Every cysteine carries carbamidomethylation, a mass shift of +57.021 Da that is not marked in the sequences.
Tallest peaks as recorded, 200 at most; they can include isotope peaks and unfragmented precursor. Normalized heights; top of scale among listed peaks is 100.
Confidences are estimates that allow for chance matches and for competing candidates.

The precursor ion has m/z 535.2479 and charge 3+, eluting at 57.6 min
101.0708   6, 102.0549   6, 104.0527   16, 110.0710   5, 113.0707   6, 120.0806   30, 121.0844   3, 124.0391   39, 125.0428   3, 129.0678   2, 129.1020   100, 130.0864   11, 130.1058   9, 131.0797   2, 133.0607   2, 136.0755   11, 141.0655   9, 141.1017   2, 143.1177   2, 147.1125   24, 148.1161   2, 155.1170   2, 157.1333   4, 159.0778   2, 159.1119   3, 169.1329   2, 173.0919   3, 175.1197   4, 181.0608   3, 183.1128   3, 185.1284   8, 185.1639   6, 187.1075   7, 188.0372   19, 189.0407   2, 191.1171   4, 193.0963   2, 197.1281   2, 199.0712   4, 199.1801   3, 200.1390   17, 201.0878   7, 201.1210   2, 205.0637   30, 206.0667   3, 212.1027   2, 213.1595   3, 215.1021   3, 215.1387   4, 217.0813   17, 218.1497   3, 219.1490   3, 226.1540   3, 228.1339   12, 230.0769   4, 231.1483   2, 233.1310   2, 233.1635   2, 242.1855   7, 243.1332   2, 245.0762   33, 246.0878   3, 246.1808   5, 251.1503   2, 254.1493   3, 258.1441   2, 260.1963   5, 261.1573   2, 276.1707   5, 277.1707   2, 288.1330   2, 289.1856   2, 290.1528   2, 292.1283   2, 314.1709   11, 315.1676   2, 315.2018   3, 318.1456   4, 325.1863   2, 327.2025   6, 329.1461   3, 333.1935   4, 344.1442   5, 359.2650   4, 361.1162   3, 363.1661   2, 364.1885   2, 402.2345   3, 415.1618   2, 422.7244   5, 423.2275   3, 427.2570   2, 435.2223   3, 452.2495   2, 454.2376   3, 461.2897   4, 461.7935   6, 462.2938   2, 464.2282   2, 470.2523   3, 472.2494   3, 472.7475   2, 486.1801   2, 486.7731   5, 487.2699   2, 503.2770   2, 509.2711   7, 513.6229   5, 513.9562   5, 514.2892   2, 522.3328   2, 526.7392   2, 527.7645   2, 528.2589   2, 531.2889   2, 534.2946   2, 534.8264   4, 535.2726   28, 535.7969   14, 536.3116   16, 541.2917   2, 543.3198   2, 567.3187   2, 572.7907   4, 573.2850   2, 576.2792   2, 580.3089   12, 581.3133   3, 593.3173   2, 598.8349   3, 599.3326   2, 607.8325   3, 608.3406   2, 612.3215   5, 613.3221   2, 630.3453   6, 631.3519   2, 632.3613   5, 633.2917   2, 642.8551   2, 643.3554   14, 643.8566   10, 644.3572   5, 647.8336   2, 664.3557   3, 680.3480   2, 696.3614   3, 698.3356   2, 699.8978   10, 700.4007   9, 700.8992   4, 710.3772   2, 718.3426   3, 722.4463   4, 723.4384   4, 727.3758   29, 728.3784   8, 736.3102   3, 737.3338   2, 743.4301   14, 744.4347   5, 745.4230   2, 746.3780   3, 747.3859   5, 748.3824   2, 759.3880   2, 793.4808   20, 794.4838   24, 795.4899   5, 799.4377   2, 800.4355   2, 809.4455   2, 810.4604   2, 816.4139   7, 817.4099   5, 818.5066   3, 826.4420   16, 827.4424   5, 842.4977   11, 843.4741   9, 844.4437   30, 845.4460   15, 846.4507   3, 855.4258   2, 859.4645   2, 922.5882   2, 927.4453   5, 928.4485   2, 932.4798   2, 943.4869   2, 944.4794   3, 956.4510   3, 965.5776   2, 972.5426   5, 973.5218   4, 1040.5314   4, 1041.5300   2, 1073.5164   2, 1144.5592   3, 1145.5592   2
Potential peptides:
#1 MNDVAEQGFAAHWK, 90%
Calculated monoisotopic mass: 1602.7249 Da; Share of listed intensity explained: 23%; Precursor neutral mass: 1602.722 Da
Interpreted peaks: 147.1125 is y1 | 333.1935 is y2 | 470.2523 is y3 | 541.2917 is y4 | 612.3215 is y5 | 759.3880 is y6 | 816.4139 is y7 | 944.4794 is y8 | 1073.5164 is y9 | 1144.5592 is y10 | 572.7907 is y10²⁺ | 246.0878 is b2 | 361.1162 is b3 | 129.1020 is y1-H2O | 130.0864 is y1-NH3 | 927.4453 is y8-NH3 | 464.2282 is y8-NH3²⁺ | 528.2589 is y9-H2O²⁺ | 101.0708 is immonium Q | 102.0549 is immonium E | 104.0527 is immonium M | 110.0710 is immonium H | 120.0806 is immonium F | 121.0844 is immonium F M+1 | 130.1058 is y1-H2O M+1 | 148.1161 is y1 M+1 | 613.3221 is y5 M+1 | 817.4099 is y7 M+1 | 928.4485 is y8-NH3 M+1 | 1145.5592 is y10 M+1
Looks chimeric with: DEVFAGYAAK, 2+, precursor 535.76. Ions: 218.1497 is y2 | 245.0762 is b2 | 289.1856 is y3 | 344.1442 is b3 | 452.2495 is y4 | 509.2711 is y5 | 580.3089 is y6 | 727.3758 is y7 | 826.4420 is y8

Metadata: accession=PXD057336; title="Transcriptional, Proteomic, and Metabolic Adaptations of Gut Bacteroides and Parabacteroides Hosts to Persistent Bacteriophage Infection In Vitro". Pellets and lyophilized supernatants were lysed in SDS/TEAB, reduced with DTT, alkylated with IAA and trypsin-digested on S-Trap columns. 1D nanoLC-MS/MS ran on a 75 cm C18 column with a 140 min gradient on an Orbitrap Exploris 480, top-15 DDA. enzyme=trypsin. Spectra were acquired by HCD fragmentation; the instrument was Orbitrap Exploris 480.